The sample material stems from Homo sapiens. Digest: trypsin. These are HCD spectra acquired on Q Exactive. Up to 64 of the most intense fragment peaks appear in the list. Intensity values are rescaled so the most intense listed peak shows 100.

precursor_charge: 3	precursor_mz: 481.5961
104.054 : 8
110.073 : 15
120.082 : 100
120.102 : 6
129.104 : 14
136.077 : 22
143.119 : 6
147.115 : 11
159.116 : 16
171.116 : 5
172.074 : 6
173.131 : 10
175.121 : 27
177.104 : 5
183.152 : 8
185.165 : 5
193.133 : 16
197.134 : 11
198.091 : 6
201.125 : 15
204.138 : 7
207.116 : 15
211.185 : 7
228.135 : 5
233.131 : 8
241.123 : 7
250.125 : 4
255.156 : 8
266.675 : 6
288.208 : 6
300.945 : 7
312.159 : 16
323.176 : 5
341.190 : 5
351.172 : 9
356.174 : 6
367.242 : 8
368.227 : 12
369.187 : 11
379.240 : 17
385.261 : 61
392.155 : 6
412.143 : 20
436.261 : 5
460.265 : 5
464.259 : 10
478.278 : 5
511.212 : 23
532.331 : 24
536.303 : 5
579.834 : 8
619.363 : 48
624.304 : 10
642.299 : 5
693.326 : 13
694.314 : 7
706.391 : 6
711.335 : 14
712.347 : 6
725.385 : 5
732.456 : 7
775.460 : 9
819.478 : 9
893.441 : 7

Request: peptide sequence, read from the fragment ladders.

Precursor at m/z 481.5961 and 3+, hence neutral mass 1441.766 Da.

From a start of water plus a proton (19.018), the y ions read from the C-terminal end:
y1 175.121: +156.103 = R
y2 288.208: +113.087 = L/I
y3 385.261: +97.053 = P
y4 532.331: +147.070 = F
y5 619.363: +87.032 = S
y6 732.456: +113.093 = L/I
y7 819.478: +87.022 = S
The whole peptide (MH+) lies 623.30 above the last y ion, matching a gap of unknown composition

The b ladder begins at 1.007 (a proton) and is read from the N-terminus:
b ion 412.143: +411.136 = a gap of unknown composition
b ion 511.212: +99.069 = V
b ion 624.304: +113.092 = L/I
b ion 711.335: +87.031 = S

What the steps support is <411.136>VLSLSFPLR; they leave the rest open. Leu and Ile weigh the same, so both are written L.

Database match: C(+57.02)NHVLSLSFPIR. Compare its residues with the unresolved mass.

C(+57.02)NH accounts for the 411.136 gap (calc. 411.132).
The peptide's calculated mass is 1441.750 Da.

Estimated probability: 99%
Peak assignments: 110.073 immonium H; 120.082 immonium F; 173.131 internal LS-CO; 175.121 y1; 193.133 y3(2+); 201.125 internal LS; 288.208 y2; 356.174 b6(2+); 368.227 y3-NH3; 385.261 y3; 412.143 b3; 511.212 b4; 532.331 y4; 619.363 y5; 624.304 b5; 693.326 b6-H2O; 694.314 b6-NH3; 711.335 b6; 732.456 y6; 819.478 y7; 893.441 b8-H2O